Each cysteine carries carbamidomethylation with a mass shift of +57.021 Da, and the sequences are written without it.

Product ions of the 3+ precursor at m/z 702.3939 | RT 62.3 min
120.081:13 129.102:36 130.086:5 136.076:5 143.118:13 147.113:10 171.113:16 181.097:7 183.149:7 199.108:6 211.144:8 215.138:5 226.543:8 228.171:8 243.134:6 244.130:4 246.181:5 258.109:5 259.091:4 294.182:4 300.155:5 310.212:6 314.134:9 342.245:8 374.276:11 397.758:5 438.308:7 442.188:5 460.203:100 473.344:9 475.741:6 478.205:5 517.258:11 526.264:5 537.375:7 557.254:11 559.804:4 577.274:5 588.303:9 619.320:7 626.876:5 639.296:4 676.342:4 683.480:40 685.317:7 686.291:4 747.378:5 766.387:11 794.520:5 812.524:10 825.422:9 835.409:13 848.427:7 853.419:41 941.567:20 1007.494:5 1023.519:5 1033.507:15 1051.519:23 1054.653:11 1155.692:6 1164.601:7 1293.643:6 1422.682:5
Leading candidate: IGRYEFSPTLEEPIVKVK
Estimated probability: 99%
Theoretical neutral mass: 2104.1568 Da
Precursor mass error: +1.4 ppm
Share of listed intensity explained: 69%
Bonds covered: 13 of 17
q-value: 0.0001
Protein: Desulfoferrodoxin ferrous iron-binding domain protein (Ferpe_0521, H9UAW6)
Position in protein: 70-87
Protein's organism: Fervidobacterium pennivorans
Annotation: 120.081 = immonium F | 129.102 = y1-H2O | 130.086 = y1-NH3 | 136.076 = immonium Y | 143.118 = a2 | 147.113 = y1 | 171.113 = b2 | 181.097 = PT-H2O internal | 183.149 = PI-CO internal | 199.108 = PT internal | 211.144 = PI internal | 215.138 = TL internal | 228.171 = y2-H2O | 243.134 = LE internal | 246.181 = y2 | 259.091 = EE internal | 310.212 = PIV internal | 342.245 = y6++ | 374.276 = y3 | 397.758 = y7-H2O++ | 438.308 = PIVK internal | 473.344 = y4 | 475.741 = b8++ | 517.258 = b9-H2O++ | 526.264 = b9++ | 537.375 = PIVKV internal | 619.320 = b5 | 626.876 = y11++ | 683.480 = y6 | 766.387 = b6 | 794.520 = y7-H2O | 812.524 = y7 | 825.422 = a7 | 835.409 = b7-H2O | 853.419 = b7 | 941.567 = y8 | 1023.519 = a9 | 1033.507 = b9-H2O | 1051.519 = b9 | 1054.653 = y9 | 1155.692 = y10 | 1164.601 = b10 | 1293.643 = b11 | 1422.682 = b12

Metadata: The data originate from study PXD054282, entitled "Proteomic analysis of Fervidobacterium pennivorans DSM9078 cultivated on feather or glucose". Sample from Fervidobacterium pennivorans DSM 9078. Conditions of this sample: strain: DSM 9078; genome: CP003260. The digest was prepared with trypsin. Data were collected on Orbitrap Exploris 480.